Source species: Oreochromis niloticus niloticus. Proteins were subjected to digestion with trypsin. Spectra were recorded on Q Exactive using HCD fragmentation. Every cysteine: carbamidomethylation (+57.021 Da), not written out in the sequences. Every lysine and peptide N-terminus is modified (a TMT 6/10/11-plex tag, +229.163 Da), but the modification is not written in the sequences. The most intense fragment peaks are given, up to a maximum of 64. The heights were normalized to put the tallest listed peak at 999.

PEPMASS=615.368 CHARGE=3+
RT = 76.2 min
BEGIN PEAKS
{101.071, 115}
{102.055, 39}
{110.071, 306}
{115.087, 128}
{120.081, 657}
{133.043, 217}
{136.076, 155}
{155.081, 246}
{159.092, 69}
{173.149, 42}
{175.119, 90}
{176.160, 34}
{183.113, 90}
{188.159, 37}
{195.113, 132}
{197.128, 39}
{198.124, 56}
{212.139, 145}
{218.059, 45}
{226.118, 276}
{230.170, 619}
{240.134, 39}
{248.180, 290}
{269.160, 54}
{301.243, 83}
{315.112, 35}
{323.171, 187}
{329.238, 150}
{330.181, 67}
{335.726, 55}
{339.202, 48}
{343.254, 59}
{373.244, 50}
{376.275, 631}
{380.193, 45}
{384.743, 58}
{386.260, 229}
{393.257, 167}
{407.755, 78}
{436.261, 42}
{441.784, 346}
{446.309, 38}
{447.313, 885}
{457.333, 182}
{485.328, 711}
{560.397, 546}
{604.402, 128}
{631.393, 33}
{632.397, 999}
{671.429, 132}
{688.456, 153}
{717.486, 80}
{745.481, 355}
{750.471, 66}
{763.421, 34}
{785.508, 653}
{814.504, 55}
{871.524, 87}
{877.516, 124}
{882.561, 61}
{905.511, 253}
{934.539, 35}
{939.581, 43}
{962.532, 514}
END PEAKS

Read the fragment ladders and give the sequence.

A precursor at m/z 615.368 with charge 3+ means a neutral mass of 1843.082 Da.

y ladder (C-terminus first), start = water + proton (19.018):
y1 376.275: +357.257 = K(+229.16)
y2 447.313: +71.038 = A
y3 560.397: +113.084 = L/I
y4 688.456: +128.059 = Q
y5 785.508: +97.052 = P
y6 882.561: +97.053 = P
y7 939.581: +57.020 = G
What is left from the last y ion to MH+: 904.51 = a gap (residues unknown)

b ions: N-terminus first, starting mass one proton (1.007):
b1 329.238: +328.231 = V with the terminal +229.16
b2 386.260: +57.022 = G
b3 485.328: +99.068 = V
b4 632.397: +147.069 = F
b5 745.481: +113.084 = L/I
b6 905.511: +160.030 = C(+57.02)
b7 962.532: +57.021 = G

The matched sequence, VGVFLCGPPQLAK, has a theoretical mass of 1843.080 Da. The masses do not tell L from I, so that choice is not read from the ladders.

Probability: 99%
Peak assignments: 376.275 y1 +K, 447.313 y2 +A, 560.397 y3 +L, 688.456 y4 +Q, 785.508 y5 +P, 393.257 y5++, 882.561 y6 +P, 441.784 y6++, 939.581 y7 +G, 329.238 b1 +V, 386.260 b2 +G, 485.328 b3 +V, 632.397 b4 +F, 745.481 b5 +L, 905.511 b6 +C, 962.532 b7 +G, 671.429 y4-NH3, 384.743 y5-NH3++, 301.243 a1, 457.333 a3, 604.402 a4, 717.486 a5, 877.516 a6, 934.539 a7, 155.081 int. GP, 195.113 int. PP, 198.124 int. PQ-CO, 218.059 int. CG, 226.118 int. PQ, 315.112 int. CGP, 323.171 int. PPQ, 339.202 int. PQL, 380.193 int. GPPQ, 101.071 Imm-Q, 120.081 Imm-F, 133.043 Imm-C(cam), 230.170 tag ion